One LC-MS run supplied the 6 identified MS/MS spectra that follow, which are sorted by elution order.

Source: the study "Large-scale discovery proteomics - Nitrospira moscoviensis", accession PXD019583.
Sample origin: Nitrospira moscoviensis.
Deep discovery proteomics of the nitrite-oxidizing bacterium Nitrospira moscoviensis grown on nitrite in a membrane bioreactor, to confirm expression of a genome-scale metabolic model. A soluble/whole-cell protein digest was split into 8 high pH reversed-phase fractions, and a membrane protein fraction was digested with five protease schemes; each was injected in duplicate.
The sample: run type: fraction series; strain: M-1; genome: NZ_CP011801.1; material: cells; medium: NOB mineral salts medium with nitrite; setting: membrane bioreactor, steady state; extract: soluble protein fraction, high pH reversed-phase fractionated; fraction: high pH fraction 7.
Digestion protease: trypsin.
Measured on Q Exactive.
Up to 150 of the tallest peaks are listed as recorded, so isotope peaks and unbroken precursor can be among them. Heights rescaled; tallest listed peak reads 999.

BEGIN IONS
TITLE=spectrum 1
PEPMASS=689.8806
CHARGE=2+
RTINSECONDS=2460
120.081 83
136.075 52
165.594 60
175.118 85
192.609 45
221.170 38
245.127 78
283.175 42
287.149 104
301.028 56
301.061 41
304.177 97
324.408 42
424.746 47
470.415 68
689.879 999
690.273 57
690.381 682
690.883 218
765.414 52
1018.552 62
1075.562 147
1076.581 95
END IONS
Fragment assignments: precursor 2+ = 689.879, precursor 2+ iso1 = 690.381, precursor 2+ iso2 = 690.883, b2-NH3 = 287.149, b2 = 304.177, y1 = 175.118, immonium F = 120.081, y2-NH3 = 245.127, y9 = 1018.552, immonium Y = 136.075, y6 = 765.414
Peptide call: FRGPGVVYIQSR (high)
Calculated monoisotopic mass: 1377.7517 Da
Backbone bonds with an ion: 4 of 11
Neutral mass: 1377.747 Da
Order not shown by the fragments: F1-R2, P4-V6, V7-S11

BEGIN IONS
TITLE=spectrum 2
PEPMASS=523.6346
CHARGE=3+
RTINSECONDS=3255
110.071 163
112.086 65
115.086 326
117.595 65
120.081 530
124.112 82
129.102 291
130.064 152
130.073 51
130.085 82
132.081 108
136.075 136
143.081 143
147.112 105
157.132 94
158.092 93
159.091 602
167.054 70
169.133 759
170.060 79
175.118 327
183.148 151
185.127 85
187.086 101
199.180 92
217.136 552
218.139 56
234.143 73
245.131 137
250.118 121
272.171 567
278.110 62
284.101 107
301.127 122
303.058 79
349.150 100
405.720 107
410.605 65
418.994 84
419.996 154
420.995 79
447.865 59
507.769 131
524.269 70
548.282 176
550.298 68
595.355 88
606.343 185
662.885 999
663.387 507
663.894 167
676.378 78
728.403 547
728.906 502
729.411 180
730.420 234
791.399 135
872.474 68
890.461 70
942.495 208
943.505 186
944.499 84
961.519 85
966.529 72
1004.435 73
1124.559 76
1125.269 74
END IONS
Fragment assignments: y12 2+ = 662.885, a2 = 217.136, y13 2+ = 728.403, y12 2+ iso1 = 663.387, y13 2+ iso1 = 728.906, y1 = 175.118, y7 = 730.420, y9 = 942.495, y9 iso1 = 943.505, y11 2+ = 606.343, y13 2+ iso2 = 729.411, y12 2+ iso2 = 663.894, b2 = 245.131, y1-NH3 = 158.092, immonium R-NH3 = 112.086, a2 iso1 = 218.139
Peptide call: IMLLRPDATAQIAR (high)
Calculated monoisotopic mass: 1567.8868 Da
Backbone bonds with an ion: 6 of 13
Neutral mass: 1567.882 Da
Order not shown by the fragments: L4-R5, P6-D7, A8-A13

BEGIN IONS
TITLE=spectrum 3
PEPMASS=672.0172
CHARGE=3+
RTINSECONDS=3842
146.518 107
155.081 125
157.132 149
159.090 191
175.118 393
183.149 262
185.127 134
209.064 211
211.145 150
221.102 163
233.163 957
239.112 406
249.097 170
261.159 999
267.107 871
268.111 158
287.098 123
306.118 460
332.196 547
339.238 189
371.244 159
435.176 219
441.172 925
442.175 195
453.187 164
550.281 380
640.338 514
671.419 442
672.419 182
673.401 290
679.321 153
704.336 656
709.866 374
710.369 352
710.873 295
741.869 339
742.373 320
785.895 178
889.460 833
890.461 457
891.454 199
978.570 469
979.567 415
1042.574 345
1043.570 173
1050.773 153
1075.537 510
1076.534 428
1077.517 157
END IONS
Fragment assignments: b2 = 261.159, a2 = 233.163, internal PGGGGD = 441.172, y6 = 704.336, b3 = 332.196, y6-CH4SO = 640.338, y9-CH4SO = 978.570, y9-CH4SO iso1 = 979.567, y1 = 175.118, y15-CH4SO 2+ = 709.866, y15-CH4SO 2+ iso1 = 710.369, y9 = 1042.574, y15 2+ = 741.869, y15 2+ iso1 = 742.373, y15-CH4SO 2+ iso2 = 710.873, internal PGGGGD iso1 = 442.175, internal PLK = 339.238, y9 iso1 = 1043.570, internal GGGD = 287.098
Peptide call: FLALSPGGGGDPLKPGDM[Oxidation]IR (high)
Calculated monoisotopic mass: 2013.0353 Da
Backbone bonds with an ion: 6 of 19
Neutral mass: 2013.030 Da
Order not shown by the fragments: F1-L2, L4-S5, P6-D11, P12-K14, P15-I19

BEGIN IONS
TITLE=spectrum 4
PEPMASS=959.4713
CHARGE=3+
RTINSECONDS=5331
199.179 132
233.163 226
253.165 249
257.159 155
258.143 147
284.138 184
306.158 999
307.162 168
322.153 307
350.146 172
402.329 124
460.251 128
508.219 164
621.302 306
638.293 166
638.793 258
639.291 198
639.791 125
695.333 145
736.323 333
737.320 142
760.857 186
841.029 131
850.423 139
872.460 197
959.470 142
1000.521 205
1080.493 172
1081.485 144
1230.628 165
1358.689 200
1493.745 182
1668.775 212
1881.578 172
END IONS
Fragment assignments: a2 = 233.163, b9 = 1000.521, b12 = 1358.689, b8 = 872.460, y10 = 1080.493, b11 = 1230.628, y2-H2O = 257.159, y2-NH3 = 258.143, precursor 3+ = 959.470, y4 = 460.251
Peptide call: IFATARPDQVMQYFKDDATAFNAQK (high)
Calculated monoisotopic mass: 2875.3963 Da
Backbone bonds with an ion: 6 of 24
Neutral mass: 2875.392 Da
Order not shown by the fragments: I1-D8, V10-M11, Y13-K15, D16-F21, N22-K25

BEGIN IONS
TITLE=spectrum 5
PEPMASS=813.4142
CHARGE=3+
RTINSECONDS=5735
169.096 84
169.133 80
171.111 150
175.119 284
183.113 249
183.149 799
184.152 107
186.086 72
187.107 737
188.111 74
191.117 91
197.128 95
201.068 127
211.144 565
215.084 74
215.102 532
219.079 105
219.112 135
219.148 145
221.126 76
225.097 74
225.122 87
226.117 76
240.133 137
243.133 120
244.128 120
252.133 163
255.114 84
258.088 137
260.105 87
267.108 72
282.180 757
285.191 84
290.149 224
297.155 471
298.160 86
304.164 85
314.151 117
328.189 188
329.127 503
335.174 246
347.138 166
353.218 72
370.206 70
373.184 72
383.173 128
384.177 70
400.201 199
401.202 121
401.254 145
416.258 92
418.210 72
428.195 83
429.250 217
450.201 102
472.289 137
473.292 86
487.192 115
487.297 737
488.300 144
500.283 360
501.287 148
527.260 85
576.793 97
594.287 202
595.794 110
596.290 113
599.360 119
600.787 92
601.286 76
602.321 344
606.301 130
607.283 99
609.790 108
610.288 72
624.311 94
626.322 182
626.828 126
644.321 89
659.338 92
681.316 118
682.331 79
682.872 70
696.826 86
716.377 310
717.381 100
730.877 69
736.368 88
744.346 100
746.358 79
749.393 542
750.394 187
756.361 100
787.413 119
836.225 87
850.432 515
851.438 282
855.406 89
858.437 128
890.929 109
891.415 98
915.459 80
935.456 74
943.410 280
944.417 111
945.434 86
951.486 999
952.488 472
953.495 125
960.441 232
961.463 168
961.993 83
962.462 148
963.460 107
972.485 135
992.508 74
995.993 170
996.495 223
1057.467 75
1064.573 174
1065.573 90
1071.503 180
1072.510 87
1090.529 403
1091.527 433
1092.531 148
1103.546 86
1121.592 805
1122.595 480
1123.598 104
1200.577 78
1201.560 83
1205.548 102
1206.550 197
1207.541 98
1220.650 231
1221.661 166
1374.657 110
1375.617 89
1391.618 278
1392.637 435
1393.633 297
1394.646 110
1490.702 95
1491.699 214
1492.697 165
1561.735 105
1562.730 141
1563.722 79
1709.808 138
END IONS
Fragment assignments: y9 = 951.486, y11 = 1121.592, a2 = 187.107, y5 = 487.297, y7 = 749.393, b2 = 215.102, y8 = 850.432, y11 iso1 = 1122.595, y9 iso1 = 952.488, y6 = 602.321, y1 = 175.119, y8 iso1 = 851.438, b8 = 943.410, y12 = 1220.650, b5 = 594.287, b3 = 328.189, y7 iso1 = 750.394, b9 = 1071.503, y10 = 1064.573, y12 iso1 = 1221.661, y5 iso1 = 488.300, y9 iso2 = 953.495, b6 = 681.316, internal HSFD = 487.192, b8 iso1 = 944.417, b12 = 1374.657, b10 2+ = 609.790, y11 iso2 = 1123.598, b11 2+ = 659.338, y4 = 416.258, b10-H2O 2+ = 600.787, y10 iso1 = 1065.573, b9 iso1 = 1072.510, y20-H2O 2+ = 1103.546, b9-H2O 2+ = 527.260, internal FVG = 304.164, b10-NH3 = 1201.560, b10-H2O = 1200.577, b10-H2O 2+ iso1 = 601.286, a2 iso1 = 188.111, b10 2+ iso1 = 610.288
Peptide call: DVLEHSFDKFVGITTFDAAGLR (very high)
Calculated monoisotopic mass: 2437.2278 Da
Backbone bonds with an ion: 16 of 21
Neutral mass: 2437.221 Da
Order not shown by the fragments: D1-V2, E4-H5, F7-D8, A19-L21

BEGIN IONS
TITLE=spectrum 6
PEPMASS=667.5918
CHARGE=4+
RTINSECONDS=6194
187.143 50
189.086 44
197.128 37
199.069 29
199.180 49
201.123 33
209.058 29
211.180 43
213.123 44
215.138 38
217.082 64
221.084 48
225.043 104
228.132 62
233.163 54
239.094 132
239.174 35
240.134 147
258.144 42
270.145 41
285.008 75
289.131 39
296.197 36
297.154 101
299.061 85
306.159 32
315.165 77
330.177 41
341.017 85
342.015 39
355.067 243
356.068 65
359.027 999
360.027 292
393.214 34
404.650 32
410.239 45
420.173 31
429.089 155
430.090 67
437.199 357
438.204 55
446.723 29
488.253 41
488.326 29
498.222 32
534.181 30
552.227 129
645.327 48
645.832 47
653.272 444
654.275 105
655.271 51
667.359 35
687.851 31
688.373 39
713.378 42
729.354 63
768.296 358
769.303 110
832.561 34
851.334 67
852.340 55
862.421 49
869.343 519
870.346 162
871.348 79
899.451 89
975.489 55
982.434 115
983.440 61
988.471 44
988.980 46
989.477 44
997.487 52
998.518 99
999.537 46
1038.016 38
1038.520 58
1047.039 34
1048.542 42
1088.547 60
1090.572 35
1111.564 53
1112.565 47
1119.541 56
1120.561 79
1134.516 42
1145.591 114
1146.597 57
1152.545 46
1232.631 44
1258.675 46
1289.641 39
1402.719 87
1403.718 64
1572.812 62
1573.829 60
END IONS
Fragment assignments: y7 = 869.343, y5 = 653.272, y6 = 768.296, y3 = 437.199, y7 iso1 = 870.346, internal IGS-H2O = 240.134, y4 = 552.227, y8 = 982.434, y6 iso1 = 769.303, y5 iso1 = 654.275, b4-H2O = 297.154, b13 = 1402.719, y7 iso2 = 871.348, y19 2+ = 1120.561, b4 = 315.165, y7-H2O = 851.334, b13 iso1 = 1403.718, internal TD = 217.082, b3 = 228.132, b15 = 1572.812, y8 iso1 = 983.440, y18-NH3 2+ = 1038.520, y7-H2O iso1 = 852.340, y3 iso1 = 438.204, y19-H2O 2+ = 1111.564, y17 2+ = 997.487, internal LT-CO = 187.143, b12 2+ = 645.327, b12 2+ iso1 = 645.832, y10 = 1152.545, b19-NH3 2+ = 999.537, y17-H2O 2+ iso1 = 988.980, b5-H2O = 410.239, y17-H2O 2+ iso2 = 989.477, y17-H2O 2+ = 988.471, internal TD-CO = 189.086, internal IGS = 258.144, y10-H2O = 1134.516, y2-NH3 = 289.131, b12 = 1289.641, internal LT = 215.138, y18-H2O 2+ = 1038.016, internal LT-H2O = 197.128, y18 2+ = 1047.039, internal SL = 201.123, y2 = 306.159, y3-NH3 = 420.173, internal TD-H2O = 199.069
Peptide call: GIGSLFVTNDREIIGILTDTDMMR (very high)
Calculated monoisotopic mass: 2666.3408 Da
Backbone bonds with an ion: 16 of 23
Neutral mass: 2666.338 Da
Order not shown by the fragments: G1-G3, T8-E12, M23-R24